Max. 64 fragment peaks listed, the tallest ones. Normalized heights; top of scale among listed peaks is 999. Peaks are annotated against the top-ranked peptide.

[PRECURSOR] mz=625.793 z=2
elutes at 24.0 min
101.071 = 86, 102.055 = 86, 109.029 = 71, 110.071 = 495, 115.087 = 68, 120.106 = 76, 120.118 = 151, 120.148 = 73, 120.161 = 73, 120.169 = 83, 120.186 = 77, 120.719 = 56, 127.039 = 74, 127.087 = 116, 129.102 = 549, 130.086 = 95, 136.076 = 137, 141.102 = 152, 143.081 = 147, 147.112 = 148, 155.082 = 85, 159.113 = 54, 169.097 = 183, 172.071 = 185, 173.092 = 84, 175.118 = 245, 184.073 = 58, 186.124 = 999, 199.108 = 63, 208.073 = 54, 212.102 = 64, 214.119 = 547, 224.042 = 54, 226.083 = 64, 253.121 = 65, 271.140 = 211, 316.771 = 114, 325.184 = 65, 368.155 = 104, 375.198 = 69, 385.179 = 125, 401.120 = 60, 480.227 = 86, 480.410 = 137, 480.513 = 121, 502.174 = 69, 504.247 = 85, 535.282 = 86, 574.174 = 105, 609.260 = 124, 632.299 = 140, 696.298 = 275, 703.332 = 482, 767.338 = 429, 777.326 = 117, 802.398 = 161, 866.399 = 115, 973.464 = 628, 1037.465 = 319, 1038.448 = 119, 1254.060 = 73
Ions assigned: 175.118 y1 +R, 375.198 y3 +AE, 609.260 y5 +SM(ox), 696.298 y6 +S, 767.338 y7 +A, 866.399 y8 +V, 1037.465 y10 +GN, 214.119 b2 +NV, 271.140 b3 +G, 385.179 b4 +N, 632.299 y6-CH4SO, 703.332 y7-CH4SO, 802.398 y8-CH4SO, 973.464 y10-CH4SO, 368.155 b4-NH3, 186.124 a2, 102.055 immonium E
Proposed sequence: NVGNVASSM(ox)AER, almost certain, 99%
PTMs: oxidation on M9
Formula: C48H83N17O20S
Calculated monoisotopic mass: 1249.5721 Da
Matched intensity: 50%
Bond coverage: 8 of 11
Protein: Prohibitin (Phb2, A8DYI6)
Organism: Drosophila melanogaster
Observed mass: 1249.571 Da

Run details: Species of origin: Drosophila melanogaster. Enzyme: trypsin. Measured on Q Exactive (HCD).